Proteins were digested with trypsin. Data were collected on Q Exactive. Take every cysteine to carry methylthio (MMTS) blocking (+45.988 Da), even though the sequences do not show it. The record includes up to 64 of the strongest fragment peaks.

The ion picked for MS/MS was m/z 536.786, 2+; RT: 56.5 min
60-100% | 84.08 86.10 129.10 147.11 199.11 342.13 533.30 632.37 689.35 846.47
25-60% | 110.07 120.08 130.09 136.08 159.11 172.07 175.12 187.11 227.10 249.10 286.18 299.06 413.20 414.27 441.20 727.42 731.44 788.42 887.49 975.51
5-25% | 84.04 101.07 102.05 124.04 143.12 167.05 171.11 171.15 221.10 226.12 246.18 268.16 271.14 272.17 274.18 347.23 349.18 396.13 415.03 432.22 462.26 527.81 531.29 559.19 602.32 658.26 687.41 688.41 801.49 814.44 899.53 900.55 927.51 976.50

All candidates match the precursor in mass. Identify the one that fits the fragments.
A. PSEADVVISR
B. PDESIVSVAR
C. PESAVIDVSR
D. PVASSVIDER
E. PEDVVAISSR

The answer is E.

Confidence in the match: near certain, 99%
Explained peaks: immonium L/I at 86.10 | b3 at 342.13 | y8 at 846.47 | y6 at 632.37 | y5 at 533.30 | a2 at 199.11 | y9 at 975.51 | b2 at 227.10 | b4 at 441.20 | a4 at 413.20 | y7 at 731.44 | y1 at 175.12 | immonium E-H2O at 84.04 | y4 at 462.26 | immonium E at 102.05 | y3 at 349.18